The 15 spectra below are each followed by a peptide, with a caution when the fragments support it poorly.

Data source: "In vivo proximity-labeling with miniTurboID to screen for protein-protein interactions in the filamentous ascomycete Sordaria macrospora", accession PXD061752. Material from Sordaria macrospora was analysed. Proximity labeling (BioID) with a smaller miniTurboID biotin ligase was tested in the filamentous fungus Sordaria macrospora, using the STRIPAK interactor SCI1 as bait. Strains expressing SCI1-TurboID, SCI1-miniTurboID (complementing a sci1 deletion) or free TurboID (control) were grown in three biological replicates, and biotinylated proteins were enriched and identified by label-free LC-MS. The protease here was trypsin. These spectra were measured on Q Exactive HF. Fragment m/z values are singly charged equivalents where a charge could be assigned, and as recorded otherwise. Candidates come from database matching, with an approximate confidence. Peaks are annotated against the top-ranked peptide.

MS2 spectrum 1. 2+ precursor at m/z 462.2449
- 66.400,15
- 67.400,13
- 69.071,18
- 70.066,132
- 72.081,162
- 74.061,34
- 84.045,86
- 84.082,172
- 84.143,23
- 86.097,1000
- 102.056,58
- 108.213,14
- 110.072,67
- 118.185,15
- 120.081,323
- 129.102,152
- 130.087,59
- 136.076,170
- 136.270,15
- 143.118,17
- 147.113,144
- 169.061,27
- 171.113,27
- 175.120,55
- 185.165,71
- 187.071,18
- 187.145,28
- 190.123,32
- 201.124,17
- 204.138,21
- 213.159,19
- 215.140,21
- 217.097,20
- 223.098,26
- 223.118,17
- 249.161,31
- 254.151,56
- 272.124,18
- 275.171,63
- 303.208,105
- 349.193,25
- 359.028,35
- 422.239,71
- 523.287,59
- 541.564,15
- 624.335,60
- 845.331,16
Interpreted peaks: [(147.11, "y1"), (275.17, "y3"), (422.24, "y4"), (523.29, "y5"), (624.34, "y6"), (187.07, "b2"), (129.10, "y1-18"), (130.09, "y1-17"), (201.12, "y2-17"), (169.06, "b2-18"), (102.06, "a1"), (143.12, "int. GI-28"), (171.11, "int. GI"), (187.15, "int. IT-28"), (215.14, "int. IT"), (74.06, "imm. T"), (84.05, "imm. E-18"), (84.08, "imm. K-17"), (86.10, "imm. L/I"), (120.08, "imm. F")]
Peptide matches: {"EGITTFGAK": "probable, 95%"}

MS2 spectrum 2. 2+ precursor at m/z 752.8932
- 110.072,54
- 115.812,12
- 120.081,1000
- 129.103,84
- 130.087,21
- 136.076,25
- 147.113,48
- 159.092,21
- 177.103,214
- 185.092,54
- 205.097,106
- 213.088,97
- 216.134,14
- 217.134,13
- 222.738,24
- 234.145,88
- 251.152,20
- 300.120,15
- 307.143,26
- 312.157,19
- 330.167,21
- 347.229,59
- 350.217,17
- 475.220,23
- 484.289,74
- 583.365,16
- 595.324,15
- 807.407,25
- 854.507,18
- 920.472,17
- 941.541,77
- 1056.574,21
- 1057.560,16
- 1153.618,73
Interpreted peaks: no assignments
Peptide matches: none found

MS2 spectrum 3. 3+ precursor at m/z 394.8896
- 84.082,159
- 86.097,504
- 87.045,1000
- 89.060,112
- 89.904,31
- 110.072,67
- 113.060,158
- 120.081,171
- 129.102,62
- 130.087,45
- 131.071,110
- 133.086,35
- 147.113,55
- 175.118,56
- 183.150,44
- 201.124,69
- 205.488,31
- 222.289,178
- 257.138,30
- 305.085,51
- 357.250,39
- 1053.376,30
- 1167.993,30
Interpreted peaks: no assignments
Peptide matches: unassigned

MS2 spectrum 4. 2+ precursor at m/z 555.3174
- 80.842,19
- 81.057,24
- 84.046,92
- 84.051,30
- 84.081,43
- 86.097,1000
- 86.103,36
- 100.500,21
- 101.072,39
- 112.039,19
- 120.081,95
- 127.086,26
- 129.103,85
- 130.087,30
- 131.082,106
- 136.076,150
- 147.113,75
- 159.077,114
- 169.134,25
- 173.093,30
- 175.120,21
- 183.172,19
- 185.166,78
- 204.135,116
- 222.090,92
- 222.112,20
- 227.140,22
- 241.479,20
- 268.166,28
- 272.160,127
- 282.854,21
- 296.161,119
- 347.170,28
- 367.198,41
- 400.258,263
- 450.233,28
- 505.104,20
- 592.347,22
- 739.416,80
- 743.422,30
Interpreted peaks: no assignments
Peptide matches: none found

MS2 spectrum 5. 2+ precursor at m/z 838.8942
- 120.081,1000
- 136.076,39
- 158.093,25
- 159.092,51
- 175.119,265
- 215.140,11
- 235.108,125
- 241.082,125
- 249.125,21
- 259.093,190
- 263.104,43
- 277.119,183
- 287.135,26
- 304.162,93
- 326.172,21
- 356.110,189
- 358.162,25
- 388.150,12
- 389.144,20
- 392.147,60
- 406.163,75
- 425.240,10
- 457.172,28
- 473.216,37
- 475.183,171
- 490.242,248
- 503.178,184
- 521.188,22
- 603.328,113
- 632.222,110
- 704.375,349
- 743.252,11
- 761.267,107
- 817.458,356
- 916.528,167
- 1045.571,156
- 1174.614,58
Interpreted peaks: no assignments
Peptide matches: none found

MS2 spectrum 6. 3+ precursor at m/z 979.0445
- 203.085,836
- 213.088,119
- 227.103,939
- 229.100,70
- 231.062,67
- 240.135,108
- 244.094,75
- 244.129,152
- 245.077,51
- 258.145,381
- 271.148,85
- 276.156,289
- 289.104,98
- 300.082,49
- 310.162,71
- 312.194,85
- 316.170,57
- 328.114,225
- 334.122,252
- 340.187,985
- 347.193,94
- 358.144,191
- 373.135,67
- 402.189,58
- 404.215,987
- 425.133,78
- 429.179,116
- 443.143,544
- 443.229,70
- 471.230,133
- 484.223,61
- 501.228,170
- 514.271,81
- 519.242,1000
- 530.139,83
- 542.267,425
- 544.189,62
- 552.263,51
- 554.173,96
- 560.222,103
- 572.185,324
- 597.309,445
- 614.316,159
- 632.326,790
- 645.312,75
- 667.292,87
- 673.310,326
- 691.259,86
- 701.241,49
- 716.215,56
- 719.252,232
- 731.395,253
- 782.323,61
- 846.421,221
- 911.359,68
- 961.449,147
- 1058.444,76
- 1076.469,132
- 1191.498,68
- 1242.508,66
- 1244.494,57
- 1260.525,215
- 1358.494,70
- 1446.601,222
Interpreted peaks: no assignments
Peptide matches: not identified

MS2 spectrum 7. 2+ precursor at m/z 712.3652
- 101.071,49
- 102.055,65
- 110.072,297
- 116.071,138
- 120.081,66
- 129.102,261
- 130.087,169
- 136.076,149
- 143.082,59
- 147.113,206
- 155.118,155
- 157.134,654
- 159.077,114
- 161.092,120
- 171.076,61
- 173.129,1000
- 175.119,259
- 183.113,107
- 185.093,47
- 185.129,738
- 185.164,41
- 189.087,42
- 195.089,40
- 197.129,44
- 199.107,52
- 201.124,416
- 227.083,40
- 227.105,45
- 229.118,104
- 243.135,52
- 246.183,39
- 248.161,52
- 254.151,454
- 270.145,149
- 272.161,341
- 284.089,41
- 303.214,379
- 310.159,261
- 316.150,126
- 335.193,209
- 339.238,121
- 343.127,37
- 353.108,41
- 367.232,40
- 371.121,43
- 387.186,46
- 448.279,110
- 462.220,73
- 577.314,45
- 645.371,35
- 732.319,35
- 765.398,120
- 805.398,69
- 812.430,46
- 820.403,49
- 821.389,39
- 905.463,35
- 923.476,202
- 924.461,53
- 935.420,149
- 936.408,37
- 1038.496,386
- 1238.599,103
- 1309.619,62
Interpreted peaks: no assignments
Peptide matches: no peptide assigned

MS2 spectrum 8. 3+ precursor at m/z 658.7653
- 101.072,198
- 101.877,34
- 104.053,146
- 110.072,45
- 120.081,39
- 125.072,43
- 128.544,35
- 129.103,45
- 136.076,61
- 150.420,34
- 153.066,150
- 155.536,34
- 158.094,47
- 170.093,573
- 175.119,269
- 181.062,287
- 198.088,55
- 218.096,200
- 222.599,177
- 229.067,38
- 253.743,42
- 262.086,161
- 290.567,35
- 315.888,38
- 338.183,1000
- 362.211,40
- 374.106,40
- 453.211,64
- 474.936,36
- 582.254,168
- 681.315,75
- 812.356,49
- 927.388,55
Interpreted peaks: no assignments
Peptide matches: unknown

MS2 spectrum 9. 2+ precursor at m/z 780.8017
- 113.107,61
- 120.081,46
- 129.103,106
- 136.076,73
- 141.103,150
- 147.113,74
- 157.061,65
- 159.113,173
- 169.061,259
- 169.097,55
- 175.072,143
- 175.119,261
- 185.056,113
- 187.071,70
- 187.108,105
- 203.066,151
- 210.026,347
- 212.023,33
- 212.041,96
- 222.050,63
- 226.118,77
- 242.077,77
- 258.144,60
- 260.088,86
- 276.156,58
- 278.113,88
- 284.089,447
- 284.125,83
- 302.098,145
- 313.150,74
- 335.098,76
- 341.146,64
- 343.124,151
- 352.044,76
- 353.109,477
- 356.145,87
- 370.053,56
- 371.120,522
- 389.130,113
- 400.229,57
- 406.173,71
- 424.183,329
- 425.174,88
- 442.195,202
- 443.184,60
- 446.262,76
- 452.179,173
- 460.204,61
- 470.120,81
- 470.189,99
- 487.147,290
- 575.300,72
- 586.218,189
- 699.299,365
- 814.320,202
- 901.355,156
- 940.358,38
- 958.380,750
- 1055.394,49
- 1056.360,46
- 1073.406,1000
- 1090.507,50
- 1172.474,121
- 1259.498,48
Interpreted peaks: no assignments
Peptide matches: none found

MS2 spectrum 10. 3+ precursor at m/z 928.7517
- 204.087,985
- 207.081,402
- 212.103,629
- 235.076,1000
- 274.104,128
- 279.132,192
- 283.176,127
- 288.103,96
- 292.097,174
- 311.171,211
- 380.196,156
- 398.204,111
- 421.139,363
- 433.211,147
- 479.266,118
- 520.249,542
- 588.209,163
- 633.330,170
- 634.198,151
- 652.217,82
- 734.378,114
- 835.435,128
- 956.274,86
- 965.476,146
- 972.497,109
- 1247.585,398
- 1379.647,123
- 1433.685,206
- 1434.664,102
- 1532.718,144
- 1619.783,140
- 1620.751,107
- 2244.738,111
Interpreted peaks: no assignments
Peptide matches: none found

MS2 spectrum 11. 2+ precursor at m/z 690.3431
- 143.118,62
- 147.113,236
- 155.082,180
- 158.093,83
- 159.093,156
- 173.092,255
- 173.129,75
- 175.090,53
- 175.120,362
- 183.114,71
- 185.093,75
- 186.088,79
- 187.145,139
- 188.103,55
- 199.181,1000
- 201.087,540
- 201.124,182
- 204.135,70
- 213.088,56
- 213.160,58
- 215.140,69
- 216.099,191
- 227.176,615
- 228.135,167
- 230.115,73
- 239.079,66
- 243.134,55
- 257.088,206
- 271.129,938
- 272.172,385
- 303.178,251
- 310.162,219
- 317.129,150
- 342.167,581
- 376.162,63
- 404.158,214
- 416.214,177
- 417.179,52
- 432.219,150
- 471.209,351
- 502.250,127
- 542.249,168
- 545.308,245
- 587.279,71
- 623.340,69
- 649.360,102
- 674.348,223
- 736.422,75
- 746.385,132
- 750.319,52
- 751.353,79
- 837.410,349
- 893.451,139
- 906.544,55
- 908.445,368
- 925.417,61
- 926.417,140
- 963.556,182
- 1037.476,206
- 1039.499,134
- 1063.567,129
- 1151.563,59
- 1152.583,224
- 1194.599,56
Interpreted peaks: [(175.12, "y1"), (746.39, "y6"), (893.45, "y7"), (1063.57, "y9"), (1194.60, "y10"), (186.09, "b2"), (317.13, "b3"), (158.09, "a2")]
Peptide matches: {"NAMAVFPELTMR": "favoured, 65%"}

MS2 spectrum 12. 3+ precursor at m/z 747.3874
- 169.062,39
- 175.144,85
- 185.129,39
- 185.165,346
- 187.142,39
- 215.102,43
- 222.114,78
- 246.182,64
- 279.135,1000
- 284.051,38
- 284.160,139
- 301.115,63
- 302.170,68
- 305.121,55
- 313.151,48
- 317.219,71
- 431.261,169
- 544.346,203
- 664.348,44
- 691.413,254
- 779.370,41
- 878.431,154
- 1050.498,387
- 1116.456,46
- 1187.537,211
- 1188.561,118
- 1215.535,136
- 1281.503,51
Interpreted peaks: no assignments
Peptide matches: unidentified

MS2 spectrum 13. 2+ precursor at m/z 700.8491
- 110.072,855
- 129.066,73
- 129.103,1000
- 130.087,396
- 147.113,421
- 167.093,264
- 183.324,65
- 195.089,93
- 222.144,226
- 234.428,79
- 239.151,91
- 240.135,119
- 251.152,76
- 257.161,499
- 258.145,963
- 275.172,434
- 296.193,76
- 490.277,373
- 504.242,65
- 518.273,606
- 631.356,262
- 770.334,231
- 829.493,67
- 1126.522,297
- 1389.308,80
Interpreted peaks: [(147.11, "y1"), (275.17, "y2"), (504.24, "y4"), (518.27, "b5"), (631.36, "b6"), (1126.52, "b10"), (129.10, "y1-18"), (130.09, "y1-17"), (257.16, "y2-18"), (258.15, "y2-17"), (296.19, "a3"), (490.28, "a5"), (167.09, "int. GH-28"), (195.09, "int. GH"), (251.15, "int. HL"), (110.07, "imm. H")]
Peptide matches: {"[-17.0265]-QLVGHLHENDQK": "probable, 90%"}

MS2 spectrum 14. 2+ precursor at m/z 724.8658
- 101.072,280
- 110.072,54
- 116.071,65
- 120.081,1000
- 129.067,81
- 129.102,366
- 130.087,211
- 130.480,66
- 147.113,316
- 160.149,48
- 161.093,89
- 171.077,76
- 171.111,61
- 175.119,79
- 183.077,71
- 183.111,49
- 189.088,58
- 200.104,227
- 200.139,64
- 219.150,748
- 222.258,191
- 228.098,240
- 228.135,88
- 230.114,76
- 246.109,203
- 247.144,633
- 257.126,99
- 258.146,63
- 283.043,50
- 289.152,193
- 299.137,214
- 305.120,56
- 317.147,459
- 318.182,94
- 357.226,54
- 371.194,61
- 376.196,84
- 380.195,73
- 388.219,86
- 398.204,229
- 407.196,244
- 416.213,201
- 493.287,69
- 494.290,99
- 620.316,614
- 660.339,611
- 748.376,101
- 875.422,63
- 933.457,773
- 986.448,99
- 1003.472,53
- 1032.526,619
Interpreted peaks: [(147.11, "y1"), (407.20, "y3"), (660.34, "y6"), (875.42, "y8"), (1003.47, "y9"), (247.14, "b2"), (318.18, "b3"), (129.10, "y1-18"), (130.09, "y1-17"), (258.15, "y2-18"), (986.45, "y9-17"), (219.15, "a2"), (101.07, "imm. Q"), (120.08, "imm. F")]
Peptide matches: {"VFAQQNTPGVMEK": "probable, 90%"}

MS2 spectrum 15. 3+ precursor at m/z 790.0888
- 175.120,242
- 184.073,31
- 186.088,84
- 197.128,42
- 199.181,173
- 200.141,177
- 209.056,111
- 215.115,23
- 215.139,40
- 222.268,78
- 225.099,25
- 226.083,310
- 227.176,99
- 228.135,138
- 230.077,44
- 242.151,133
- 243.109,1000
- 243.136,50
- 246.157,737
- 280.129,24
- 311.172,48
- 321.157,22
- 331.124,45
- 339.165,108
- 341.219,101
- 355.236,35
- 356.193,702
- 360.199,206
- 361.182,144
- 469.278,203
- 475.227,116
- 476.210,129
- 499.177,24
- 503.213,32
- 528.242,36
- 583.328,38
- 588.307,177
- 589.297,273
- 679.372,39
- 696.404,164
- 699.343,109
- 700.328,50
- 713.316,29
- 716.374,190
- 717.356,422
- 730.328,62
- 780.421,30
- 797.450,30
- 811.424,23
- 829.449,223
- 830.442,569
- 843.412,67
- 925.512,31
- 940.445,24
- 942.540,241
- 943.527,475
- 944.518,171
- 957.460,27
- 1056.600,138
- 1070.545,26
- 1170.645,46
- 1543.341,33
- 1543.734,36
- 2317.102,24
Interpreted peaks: no assignments
Peptide matches: no peptide assigned